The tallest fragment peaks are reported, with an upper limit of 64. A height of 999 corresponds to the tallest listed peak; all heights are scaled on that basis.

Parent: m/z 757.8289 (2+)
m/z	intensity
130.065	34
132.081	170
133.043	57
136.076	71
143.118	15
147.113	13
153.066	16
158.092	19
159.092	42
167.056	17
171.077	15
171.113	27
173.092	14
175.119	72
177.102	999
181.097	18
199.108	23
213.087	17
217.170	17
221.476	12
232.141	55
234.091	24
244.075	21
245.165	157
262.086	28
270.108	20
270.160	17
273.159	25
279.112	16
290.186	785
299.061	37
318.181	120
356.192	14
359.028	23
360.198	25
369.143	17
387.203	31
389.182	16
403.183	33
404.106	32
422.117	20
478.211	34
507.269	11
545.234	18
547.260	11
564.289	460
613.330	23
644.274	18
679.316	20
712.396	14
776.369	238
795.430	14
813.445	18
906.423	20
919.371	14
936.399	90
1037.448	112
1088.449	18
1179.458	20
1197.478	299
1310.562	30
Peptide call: [+57.0215]-FIC[+57.0215]TC[+57.0215]PDGFQGR
Assignment confidence: 90%
Other contenders: none close
Calculated monoisotopic mass: 1513.6442 Da
Error: -0.6 ppm
Explained intensity: 78%
Bonds covered: 11 of 11
From protein: Factor VII-activating protease (HABP2, A0A5F5PJC3)
Residues: 133-144
Neutral mass: 1513.643 Da
Order not fixed by the main ion series: none
Labelled peaks:
130.065	34	none
132.081	170	none
133.043	57	imm. C(cam)
136.076	71	none
143.118	15	none
147.113	13	none
153.066	16	none
158.092	19	y1-NH3
159.092	42	none
167.056	17	none
171.077	15	none
171.113	27	none
173.092	14	none
175.119	72	y1
177.102	999	a1
181.097	18	none
199.108	23	none
213.087	17	int(PD)
217.170	17	none
221.476	12	none
232.141	55	y2
234.091	24	int(C[+57.0215]T-CO)
244.075	21	int(C[+57.0215]T-H2O)
245.165	157	none
262.086	28	int(C[+57.0215]T)
270.108	20	int(PDG)
270.160	17	none
273.159	25	none
279.112	16	none
290.186	785	a2
299.061	37	none
318.181	120	b2
356.192	14	none
359.028	23	none
360.198	25	y3
369.143	17	none
387.203	31	none
389.182	16	none
403.183	33	none
404.106	32	int(C[+57.0215]TC[+57.0215]-H2O)
422.117	20	int(C[+57.0215]TC[+57.0215])
478.211	34	b3
507.269	11	y4
545.234	18	int(PDGFQ)
547.260	11	y5-NH3
564.289	460	y5
613.330	23	none
644.274	18	none
679.316	20	y6
712.396	14	none
776.369	238	y7
795.430	14	none
813.445	18	none
906.423	20	none
919.371	14	y8-NH3
936.399	90	y8
1037.448	112	y9
1088.449	18	none
1179.458	20	y10-H2O
1197.478	299	y10
1310.562	30	y11

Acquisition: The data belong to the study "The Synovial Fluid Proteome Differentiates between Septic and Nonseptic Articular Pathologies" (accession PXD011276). Material from Equus caballus was analysed. Proteolytic enzyme: trypsin. These spectra were measured on Q Exactive.